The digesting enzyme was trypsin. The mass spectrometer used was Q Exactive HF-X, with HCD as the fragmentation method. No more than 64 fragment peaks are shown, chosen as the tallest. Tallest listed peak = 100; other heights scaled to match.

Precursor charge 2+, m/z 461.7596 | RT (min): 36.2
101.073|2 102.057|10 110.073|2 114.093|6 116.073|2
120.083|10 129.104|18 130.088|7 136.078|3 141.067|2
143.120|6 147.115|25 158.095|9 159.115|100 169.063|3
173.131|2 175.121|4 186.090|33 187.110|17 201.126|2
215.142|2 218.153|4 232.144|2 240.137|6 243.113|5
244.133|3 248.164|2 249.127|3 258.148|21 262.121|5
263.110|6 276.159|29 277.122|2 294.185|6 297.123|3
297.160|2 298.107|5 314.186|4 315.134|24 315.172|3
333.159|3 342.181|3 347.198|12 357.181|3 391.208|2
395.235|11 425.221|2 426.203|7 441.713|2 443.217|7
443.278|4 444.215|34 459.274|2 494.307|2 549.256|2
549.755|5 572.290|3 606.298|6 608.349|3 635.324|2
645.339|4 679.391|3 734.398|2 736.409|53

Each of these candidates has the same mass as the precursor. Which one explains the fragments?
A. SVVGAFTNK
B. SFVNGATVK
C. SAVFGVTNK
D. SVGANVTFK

Candidate D.

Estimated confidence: confident
Ions assigned: 147.115 (y1); 294.185 (y2); 395.235 (y3); 494.307 (y4); 608.349 (y5); 679.391 (y6); 736.409 (y7); 187.110 (b2); 244.133 (b3); 315.172 (b4); 129.104 (y1-H2O); 130.088 (y1-NH3); 297.160 (b4-H2O); 159.115 (a2); 158.095 (int AN-CO); 173.131 (int VT-CO); 186.090 (int AN); 201.126 (int VT); 243.113 (int GAN); 249.127 (int TF); 342.181 (int VGAN); 120.083 (immonium F)